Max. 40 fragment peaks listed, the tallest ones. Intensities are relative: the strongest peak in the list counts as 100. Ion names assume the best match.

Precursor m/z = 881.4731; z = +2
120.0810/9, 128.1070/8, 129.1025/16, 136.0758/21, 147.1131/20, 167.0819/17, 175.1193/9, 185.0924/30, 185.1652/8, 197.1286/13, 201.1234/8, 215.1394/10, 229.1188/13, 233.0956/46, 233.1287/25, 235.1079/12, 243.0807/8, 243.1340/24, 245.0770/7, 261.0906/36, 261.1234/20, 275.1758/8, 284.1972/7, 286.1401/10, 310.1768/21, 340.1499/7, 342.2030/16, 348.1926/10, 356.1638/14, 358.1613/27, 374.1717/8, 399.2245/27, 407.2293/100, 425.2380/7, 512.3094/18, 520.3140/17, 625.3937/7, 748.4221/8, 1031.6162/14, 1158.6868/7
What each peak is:
- 147.1131: y1 +K
- 310.1768: y2 +Y
- 407.2293: y3 +P
- 520.3140: y4 +L
- 748.4221: y6 +DL
- 1031.6162: y9 +GLI
- 261.0906: b2 +EM
- 374.1717: b3 +L
- 129.1025: y1-H2O
- 243.0807: b2-H2O
- 356.1638: b3-H2O
- 233.0956: a2
- 201.1234: internal-DL-CO
- 215.1394: internal-LE-CO
- 229.1188: internal-DL
- 233.1287: internal-PY-CO
- 243.1340: internal-LE
- 245.0770: internal-ED
- 261.1234: internal-PY
- 284.1972: internal-LGL
- 286.1401: internal-DLG
- 340.1499: internal-LED-H2O
- 342.2030: internal-LID
- 358.1613: internal-LED
- 399.2245: internal-DLGL
- 136.0758: imm(Y)
Best match: EMLEDLGLIDLLPYK, probability 99%
Backbone bonds with an ion: 8 of 14; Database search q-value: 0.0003; Organism: Treponema denticola; Residues whose order the peaks leave open: E1-M2, E4-L6, G7-I9, D10-L11

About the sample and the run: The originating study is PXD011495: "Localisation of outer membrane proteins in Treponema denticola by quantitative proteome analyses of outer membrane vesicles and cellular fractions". Taxon: Treponema denticola ATCC 35405. Sample conditions: strain: ATCC 35405. Proteins were proteolysed with trypsin. Note that the data were acquired on Q Exactive with HCD fragmentation.